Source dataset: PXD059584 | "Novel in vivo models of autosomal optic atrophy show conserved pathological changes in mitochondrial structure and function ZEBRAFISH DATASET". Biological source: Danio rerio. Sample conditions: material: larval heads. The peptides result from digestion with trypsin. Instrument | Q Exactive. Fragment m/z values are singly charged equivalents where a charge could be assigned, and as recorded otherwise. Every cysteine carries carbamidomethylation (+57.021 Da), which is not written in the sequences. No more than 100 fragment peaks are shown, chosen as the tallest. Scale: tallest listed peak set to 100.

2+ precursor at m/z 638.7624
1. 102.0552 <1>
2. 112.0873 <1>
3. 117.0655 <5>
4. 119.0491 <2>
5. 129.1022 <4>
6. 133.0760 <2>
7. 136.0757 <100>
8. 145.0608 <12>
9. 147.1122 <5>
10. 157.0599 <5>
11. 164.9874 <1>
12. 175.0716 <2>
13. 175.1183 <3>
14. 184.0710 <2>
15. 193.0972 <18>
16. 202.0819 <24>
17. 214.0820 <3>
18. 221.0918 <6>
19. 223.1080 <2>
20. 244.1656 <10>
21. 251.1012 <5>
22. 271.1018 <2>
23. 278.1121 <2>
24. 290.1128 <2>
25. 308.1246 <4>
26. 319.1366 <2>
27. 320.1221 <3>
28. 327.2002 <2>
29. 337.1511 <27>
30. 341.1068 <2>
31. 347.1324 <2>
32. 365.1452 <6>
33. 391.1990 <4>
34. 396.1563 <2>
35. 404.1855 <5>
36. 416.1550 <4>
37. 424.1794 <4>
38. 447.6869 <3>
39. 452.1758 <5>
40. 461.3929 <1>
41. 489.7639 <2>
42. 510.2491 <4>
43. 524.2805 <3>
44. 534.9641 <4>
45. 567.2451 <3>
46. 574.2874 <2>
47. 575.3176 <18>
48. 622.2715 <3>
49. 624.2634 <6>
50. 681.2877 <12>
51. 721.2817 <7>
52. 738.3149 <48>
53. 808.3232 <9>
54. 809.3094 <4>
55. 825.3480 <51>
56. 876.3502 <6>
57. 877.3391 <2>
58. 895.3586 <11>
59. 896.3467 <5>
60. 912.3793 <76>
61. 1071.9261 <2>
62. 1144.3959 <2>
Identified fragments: 404.1855 = y3 +RDN, 567.2451 = y4 +Y, 681.2877 = y6 +GG, 738.3149 = y7 +G, 825.3480 = y8 +S, 912.3793 = y9 +S, 145.0608 = b2 +SG, 202.0819 = b3 +G, 365.1452 = b4 +Y, 452.1758 = b5 +S, 721.2817 = y7-NH3, 808.3232 = y8-NH3, 895.3586 = y9-NH3, 447.6869 = y9-H2O 2+, 184.0710 = b3-H2O, 347.1324 = b4-H2O, 117.0655 = a2, 337.1511 = a4, 424.1794 = a5, 157.0599 = internal-SS-H2O, 175.0716 = internal-SS, 193.0972 = internal-GY-CO, 221.0918 = internal-GY, 223.1080 = internal-YS-CO, 251.1012 = internal-YS, 278.1121 = internal-GGY, 290.1128 = internal-GYS-H2O, 308.1246 = internal-GYS, 112.0873 = immonium R-NH3, 136.0757 = immonium Y
Candidate sequences:
1) SGGYSSGGGYRDN | very high, 99%
Mass error: -1.1 ppm
Cleavages seen: 8 of 12
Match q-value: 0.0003
Taxon: Danio rerio
Neutral mass: 1275.510 Da
Order not shown by the fragments: S1-G2, R11-N13